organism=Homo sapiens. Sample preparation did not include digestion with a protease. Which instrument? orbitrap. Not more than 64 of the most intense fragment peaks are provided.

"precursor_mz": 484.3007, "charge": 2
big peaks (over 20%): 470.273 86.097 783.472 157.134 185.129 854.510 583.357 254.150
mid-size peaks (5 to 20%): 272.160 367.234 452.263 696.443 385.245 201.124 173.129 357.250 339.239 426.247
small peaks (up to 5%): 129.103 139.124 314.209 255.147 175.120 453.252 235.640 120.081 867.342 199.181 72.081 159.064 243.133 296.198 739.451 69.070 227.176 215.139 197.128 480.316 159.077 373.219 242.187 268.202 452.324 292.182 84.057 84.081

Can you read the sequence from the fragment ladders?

Precursor m/z = 484.3007, charge = 2+, neutral mass = 966.587 Da.

Take water plus a proton (19.018) as the start and read the y series from the C-terminus:
y1 175.120: +156.102 = R
y3 373.219: +198.099 = a gap that could be P + T
y4 470.273: +97.054 = P
y5 583.357: +113.084 = L/I
y7 783.472: +200.115 = a gap that could be L/I + S, or T + V
y8 854.510: +71.038 = A
Final y -> MH+: 113.08 = L/I

Take a proton (1.007) as the start and read the b series from the N-terminus:
b2 185.129: +184.122 = a gap that could be A + L/I
b3 272.160: +87.031 = S
b4 385.245: +113.085 = L/I

Putting the steps together: LASLLP(198.099 Da)R. This is not a full sequence. L = Leu or Ile.

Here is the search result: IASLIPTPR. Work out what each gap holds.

The gap of 198.099 is TP, calculated 198.100.
The whole peptide comes to 966.586 Da, against 966.587 measured.

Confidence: confident, 99%
Fragment annotation: 86.097 = imm. L/I, 157.134 = a2, 159.077 = int. AS, 173.129 = int. SL-CO, 175.120 = y1, 185.129 = b2, 199.181 = int. LI-CO, 201.124 = int. SL, 227.176 = int. LI, 235.640 = y4++, 254.150 = b3-H2O, 255.147 = y2-NH3, 272.160 = b3, 292.182 = y5++, 296.198 = int. SLI-H2O, 314.209 = int. SLI, 357.250 = a4, 367.234 = b4-H2O, 373.219 = y3, 385.245 = b4, 452.263 = y4-H2O, 470.273 = y4, 480.316 = b5-H2O, 583.357 = y5, 783.472 = y7, 854.510 = y8